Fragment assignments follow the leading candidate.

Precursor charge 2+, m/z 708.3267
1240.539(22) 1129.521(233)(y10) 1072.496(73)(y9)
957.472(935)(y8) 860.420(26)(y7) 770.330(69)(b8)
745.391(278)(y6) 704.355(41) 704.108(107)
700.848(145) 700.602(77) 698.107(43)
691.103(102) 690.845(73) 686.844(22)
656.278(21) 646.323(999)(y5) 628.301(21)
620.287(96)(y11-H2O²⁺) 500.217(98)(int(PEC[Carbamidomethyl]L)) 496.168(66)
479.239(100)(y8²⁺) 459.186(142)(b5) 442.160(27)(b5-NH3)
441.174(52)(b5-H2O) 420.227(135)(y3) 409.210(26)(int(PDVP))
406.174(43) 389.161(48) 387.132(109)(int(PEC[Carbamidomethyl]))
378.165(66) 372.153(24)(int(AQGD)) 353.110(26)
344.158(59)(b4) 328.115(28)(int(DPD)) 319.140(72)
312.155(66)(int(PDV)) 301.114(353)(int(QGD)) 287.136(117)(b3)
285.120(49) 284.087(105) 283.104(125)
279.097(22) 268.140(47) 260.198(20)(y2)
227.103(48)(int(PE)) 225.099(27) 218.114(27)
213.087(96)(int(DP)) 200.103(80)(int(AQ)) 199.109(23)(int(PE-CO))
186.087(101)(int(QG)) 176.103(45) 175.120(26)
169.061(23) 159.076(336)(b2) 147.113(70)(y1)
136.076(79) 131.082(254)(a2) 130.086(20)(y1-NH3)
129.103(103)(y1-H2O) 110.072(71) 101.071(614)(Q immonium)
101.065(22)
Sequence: SAQGDPDVPEC[Carbamidomethyl]LK (confident, 99%)
Mods: carbamidomethylation on C11; Error: -0.7 ppm; Matched intensity: 78%; Bonds covered: 10 of 12; Taxon: Homo sapiens; Order not fixed by the main ion series: S1-A2, P9-E10

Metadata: Species of origin: Homo sapiens. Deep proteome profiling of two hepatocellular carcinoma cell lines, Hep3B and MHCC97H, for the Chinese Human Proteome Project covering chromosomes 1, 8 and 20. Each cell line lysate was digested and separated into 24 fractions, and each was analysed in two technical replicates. The technique used to fragment the peptides was HCD.